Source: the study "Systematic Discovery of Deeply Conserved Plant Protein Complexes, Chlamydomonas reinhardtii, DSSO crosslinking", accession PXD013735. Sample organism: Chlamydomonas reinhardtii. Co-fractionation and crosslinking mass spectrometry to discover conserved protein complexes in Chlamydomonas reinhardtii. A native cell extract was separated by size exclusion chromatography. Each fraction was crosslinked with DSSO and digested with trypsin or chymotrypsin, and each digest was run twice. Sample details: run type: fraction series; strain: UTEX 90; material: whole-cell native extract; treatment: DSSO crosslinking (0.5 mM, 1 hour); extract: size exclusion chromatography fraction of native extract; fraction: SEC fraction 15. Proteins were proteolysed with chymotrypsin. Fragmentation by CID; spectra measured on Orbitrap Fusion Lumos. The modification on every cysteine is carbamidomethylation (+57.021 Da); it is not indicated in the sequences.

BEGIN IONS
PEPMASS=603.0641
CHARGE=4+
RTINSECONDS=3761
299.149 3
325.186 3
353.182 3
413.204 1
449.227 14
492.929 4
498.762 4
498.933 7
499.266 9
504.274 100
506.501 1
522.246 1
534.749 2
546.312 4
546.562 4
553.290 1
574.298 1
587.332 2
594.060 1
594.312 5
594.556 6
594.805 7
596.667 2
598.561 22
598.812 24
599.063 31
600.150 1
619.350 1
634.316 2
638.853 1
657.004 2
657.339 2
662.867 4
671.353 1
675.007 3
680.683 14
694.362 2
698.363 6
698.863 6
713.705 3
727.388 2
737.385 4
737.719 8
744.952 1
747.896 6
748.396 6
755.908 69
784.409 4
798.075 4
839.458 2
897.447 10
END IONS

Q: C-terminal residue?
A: That is tyrosine (Y).

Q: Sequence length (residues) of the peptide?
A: 21 residues long.

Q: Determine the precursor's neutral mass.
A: 2408.227 Da, obtained as 4 × (m/z − 1.00728).

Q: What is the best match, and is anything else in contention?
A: QAAVARNMNESLKVPEFRVSY
Confidence in the match: high

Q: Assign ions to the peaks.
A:
599.063 precursor-NH3(4+)+i
598.812 precursor-NH3(4+)
598.561 precursor-H2O(4+)
449.227 y_7(2+)
680.683 y_17(3+)
897.447 y_7
737.719 y_19(3+)+i
698.863 b_13-H2O(2+)+i
748.396 b_14-H2O(2+)+i
698.363 b_13-H2O(2+)
747.896 b_14-H2O(2+)
737.385 y_19(3+)
662.867 y_11(2+)
784.409 y_13(2+)
498.762 y_8(2+)
353.182 b_4-NH3
713.705 y_18(3+)
657.339 y_16(3+)+i
727.388 y_12(2+)
634.316 b_12-H2O(2+)
694.362 b_7-NH3
657.004 y_16(3+)
534.749 b_10-NH3(2+)
671.353 y_5
619.350 y_10(2+)
413.204 b_8-NH3(2+)
553.290 y_19(4+)